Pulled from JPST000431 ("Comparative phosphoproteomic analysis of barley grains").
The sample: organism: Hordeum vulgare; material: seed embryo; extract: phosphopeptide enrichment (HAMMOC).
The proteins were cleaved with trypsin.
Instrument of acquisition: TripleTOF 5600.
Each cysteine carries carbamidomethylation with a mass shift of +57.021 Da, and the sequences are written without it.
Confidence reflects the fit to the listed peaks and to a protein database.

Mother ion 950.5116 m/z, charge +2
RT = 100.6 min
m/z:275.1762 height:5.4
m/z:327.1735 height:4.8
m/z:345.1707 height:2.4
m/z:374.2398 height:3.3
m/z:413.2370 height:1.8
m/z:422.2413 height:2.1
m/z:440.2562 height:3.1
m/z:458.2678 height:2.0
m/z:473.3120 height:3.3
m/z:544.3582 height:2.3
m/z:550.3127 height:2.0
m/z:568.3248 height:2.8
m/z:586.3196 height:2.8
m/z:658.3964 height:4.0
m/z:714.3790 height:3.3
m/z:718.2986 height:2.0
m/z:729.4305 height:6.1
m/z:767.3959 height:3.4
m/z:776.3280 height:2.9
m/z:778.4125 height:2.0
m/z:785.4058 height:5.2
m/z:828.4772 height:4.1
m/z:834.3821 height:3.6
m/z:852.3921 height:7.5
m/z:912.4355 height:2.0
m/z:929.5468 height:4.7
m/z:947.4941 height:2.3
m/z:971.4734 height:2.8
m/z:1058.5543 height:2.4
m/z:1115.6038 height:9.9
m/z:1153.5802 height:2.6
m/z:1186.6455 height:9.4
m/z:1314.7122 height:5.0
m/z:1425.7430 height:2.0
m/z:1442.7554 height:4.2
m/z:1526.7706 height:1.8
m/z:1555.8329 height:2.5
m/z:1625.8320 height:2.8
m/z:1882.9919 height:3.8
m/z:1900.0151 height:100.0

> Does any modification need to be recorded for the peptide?
Nope.

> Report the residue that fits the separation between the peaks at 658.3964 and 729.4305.
The match is alanine (A): gap 71.0341, residue mass 71.0371.

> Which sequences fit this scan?
TGSVLQQAGETVANAVVGAK, probability 99%

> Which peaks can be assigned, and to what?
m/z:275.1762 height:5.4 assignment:y3
m/z:327.1735 height:4.8 assignment:unknown
m/z:345.1707 height:2.4 assignment:b4
m/z:374.2398 height:3.3 assignment:y4
m/z:413.2370 height:1.8 assignment:unknown
m/z:422.2413 height:2.1 assignment:unknown
m/z:440.2562 height:3.1 assignment:b5-H2O
m/z:458.2678 height:2.0 assignment:b5
m/z:473.3120 height:3.3 assignment:y5
m/z:544.3582 height:2.3 assignment:unknown
m/z:550.3127 height:2.0 assignment:unknown
m/z:568.3248 height:2.8 assignment:unknown
m/z:586.3196 height:2.8 assignment:b6
m/z:658.3964 height:4.0 assignment:y7
m/z:714.3790 height:3.3 assignment:b7
m/z:718.2986 height:2.0 assignment:unknown
m/z:729.4305 height:6.1 assignment:y8
m/z:767.3959 height:3.4 assignment:b8-H2O
m/z:776.3280 height:2.9 assignment:unknown
m/z:778.4125 height:2.0 assignment:y16 2+
m/z:785.4058 height:5.2 assignment:b8
m/z:828.4772 height:4.1 assignment:unknown
m/z:834.3821 height:3.6 assignment:unknown
m/z:852.3921 height:7.5 assignment:unknown
m/z:912.4355 height:2.0 assignment:unknown
m/z:929.5468 height:4.7 assignment:y10
m/z:947.4941 height:2.3 assignment:unknown
m/z:971.4734 height:2.8 assignment:b10
m/z:1058.5543 height:2.4 assignment:unknown
m/z:1115.6038 height:9.9 assignment:y12
m/z:1153.5802 height:2.6 assignment:b12-H2O
m/z:1186.6455 height:9.4 assignment:y13
m/z:1314.7122 height:5.0 assignment:y14
m/z:1425.7430 height:2.0 assignment:y15-NH3
m/z:1442.7554 height:4.2 assignment:y15
m/z:1526.7706 height:1.8 assignment:b16
m/z:1555.8329 height:2.5 assignment:y16
m/z:1625.8320 height:2.8 assignment:b17
m/z:1882.9919 height:3.8 assignment:unknown
m/z:1900.0151 height:100.0 assignment:p

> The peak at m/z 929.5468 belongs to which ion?
m/z 929.5468: y10, the last 10 residues (TVANAVVGAK), charge 1+.